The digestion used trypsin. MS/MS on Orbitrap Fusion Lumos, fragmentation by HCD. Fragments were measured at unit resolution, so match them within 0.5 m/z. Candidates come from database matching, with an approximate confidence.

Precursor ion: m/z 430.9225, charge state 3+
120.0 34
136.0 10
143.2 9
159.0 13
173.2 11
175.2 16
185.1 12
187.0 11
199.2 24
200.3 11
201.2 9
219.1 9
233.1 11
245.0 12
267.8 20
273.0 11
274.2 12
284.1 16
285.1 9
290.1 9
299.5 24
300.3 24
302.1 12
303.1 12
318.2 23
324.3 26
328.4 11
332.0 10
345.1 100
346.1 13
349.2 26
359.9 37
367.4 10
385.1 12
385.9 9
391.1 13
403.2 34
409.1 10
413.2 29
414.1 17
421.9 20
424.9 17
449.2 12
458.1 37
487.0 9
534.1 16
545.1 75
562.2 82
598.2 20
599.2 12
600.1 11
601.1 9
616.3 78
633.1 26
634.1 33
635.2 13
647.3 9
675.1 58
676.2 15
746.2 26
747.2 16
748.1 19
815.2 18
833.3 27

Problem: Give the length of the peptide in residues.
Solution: The peptide is 11 residues long.

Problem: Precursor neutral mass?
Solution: 1289.746 Da, where the mass equals 3 times (m/z − 1.00728).

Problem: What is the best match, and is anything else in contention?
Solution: YRELIASLGLR
Confidence in the match: secure

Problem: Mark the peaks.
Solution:
- y3++, 173.2
- y5++, 273.0
- y3+, 345.1
- y8++, 421.9
- p-H2O+++, 424.9
- b3+, 449.2
- y4+, 458.1
- y5+, 545.1
- b4+, 562.2
- y6+, 616.3
- b5+, 675.1
- b5+ isotope, 676.2
- b6+, 746.2
- b6+ isotope, 747.2
- b7+, 833.3

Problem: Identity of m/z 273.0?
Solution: Ion y5++ is the peak at m/z 273.0: the last 5 residues (SLGLR), charge 2+.